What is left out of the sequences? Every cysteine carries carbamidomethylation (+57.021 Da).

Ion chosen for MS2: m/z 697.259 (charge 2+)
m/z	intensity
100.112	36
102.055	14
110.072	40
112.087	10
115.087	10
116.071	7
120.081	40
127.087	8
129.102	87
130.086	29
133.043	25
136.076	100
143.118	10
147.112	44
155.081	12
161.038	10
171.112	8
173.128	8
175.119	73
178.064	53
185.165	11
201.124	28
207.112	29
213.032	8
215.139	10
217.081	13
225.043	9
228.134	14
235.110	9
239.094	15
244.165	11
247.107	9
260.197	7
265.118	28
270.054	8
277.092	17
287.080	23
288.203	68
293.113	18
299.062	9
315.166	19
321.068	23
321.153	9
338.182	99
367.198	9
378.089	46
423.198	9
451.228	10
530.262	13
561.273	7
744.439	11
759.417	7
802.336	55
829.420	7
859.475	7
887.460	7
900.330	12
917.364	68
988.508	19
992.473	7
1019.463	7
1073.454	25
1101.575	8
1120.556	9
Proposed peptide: CCGVN(+0.98)GYEDYR
Chance of being right: 0.99
Also possible: none found
Molecular formula: C56H80N16O22S2
Bonds covered: 6 of 10
Source protein: Tetraspanin (Q86D97)
Location: 151-161
Species: Schistosoma mansoni
Order not shown by the fragments: G6-D9
Ions assigned: 136.076: imm Y, 338.182: y2, 175.119: y1, 917.364: y7, 802.336: y6, 378.089: b3, 133.043: a1, 1073.454: y9, 321.068: b2, 102.055: imm E, 900.330: y7-NH3, 112.087: imm R-NH3, 321.153: y2-NH3

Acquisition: The sample comes from Schistosoma mansoni. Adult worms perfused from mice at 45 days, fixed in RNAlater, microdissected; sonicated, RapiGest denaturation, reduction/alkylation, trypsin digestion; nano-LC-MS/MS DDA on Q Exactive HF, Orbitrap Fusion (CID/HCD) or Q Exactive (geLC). Experimental condition: material: male head; time: adult, 45 days after mouse infection; sex: male. The proteins had been digested by trypsin.